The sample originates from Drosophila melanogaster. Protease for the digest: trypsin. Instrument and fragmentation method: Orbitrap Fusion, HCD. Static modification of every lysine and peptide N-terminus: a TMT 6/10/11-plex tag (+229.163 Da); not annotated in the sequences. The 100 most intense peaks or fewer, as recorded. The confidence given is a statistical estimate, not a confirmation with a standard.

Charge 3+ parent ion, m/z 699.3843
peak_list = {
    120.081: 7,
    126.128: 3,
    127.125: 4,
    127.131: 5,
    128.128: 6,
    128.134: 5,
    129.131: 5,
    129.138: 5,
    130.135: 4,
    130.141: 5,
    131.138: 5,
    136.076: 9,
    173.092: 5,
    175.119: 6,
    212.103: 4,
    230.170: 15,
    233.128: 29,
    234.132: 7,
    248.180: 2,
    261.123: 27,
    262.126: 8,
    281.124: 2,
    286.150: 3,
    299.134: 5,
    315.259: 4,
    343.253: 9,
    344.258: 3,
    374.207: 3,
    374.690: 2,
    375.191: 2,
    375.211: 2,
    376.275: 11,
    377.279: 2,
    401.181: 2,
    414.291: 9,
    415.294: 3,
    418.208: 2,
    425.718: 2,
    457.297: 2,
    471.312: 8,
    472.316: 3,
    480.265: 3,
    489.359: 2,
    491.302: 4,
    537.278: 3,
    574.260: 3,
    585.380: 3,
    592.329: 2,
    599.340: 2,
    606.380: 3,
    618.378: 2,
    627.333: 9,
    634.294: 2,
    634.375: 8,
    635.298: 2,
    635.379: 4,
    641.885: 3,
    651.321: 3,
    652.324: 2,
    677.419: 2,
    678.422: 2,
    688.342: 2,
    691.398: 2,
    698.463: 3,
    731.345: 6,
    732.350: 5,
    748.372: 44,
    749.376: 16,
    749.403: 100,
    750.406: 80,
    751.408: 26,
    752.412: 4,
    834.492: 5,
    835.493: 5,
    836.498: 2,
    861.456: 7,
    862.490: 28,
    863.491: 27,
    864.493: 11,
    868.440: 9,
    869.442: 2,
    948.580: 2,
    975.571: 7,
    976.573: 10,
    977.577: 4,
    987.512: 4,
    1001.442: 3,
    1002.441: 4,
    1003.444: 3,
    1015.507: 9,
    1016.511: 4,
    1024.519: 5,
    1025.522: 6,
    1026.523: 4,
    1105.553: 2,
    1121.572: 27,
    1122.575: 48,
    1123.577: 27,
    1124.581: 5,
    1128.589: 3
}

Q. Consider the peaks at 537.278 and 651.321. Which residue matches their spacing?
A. Spacing 114.043 -> asparagine (N), residue mass 114.043.

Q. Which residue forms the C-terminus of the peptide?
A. Arginine, symbol R.

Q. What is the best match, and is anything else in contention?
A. LAGYDIIPYIPNSFQR
Estimated probability: 99%

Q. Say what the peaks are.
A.
| m/z | ion |
|---|---|
| 749.403 | b5 |
| 750.406 | b5+i |
| 748.372 | y6 |
| 233.128 | int PY-CO |
| 862.490 | b6 |
| 863.491 | b6+i |
| 1121.572 | y9 |
| 261.123 | int PY |
| 751.408 | b5+2i |
| 749.376 | y6+i |
| 230.170 | whole tag |
| 864.493 | b6+2i |
| 868.440 | y15-H2O^2 |
| 343.253 | b1 |
| 136.076 | immonium Y |
| 414.291 | b2 |
| 262.126 | int PY+i |
| 471.312 | b3 |
| 634.375 | b4 |
| 861.456 | y7 |
| 234.132 | int PY-CO+i |
| 120.081 | immonium F |
| 975.571 | b7 |
| 175.119 | y1 |
| 731.345 | y6-NH3 |
| 128.128 | reporter |
| 129.138 | reporter |
| 129.131 | reporter |
| 732.350 | y6-NH3+i |
| 835.493 | a6+i |
| 834.492 | a6 |
| 131.138 | reporter |
| 127.131 | reporter |
| 130.141 | reporter |
| 128.134 | reporter |
| 299.134 | int PNS |
| 1024.519 | y8 |
| 127.125 | reporter |
| 752.412 | b5+3i |
| 130.135 | reporter |
| 212.103 | int PN |
| 635.379 | b4+i |
| 315.259 | a1 |
| 651.321 | y5 |
| 286.150 | y2-NH3 |
| 126.128 | reporter |
| 374.207 | int IPY |
| 472.316 | b3+i |
| 606.380 | a4 |
| 537.278 | y4 |
| 415.294 | b2+i |
| 574.260 | int PNSFQ |
| 344.258 | b1+i |
| 634.294 | y5-NH3 |
| 281.124 | int PNS-H2O |
| 374.690 | y6^2 |
| 652.324 | y5+i |
| 375.211 | int IPY+i |
| 836.498 | a6+2i |

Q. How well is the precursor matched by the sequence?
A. The error is +0.3 ppm relative to the theoretical m/z of 699.3841.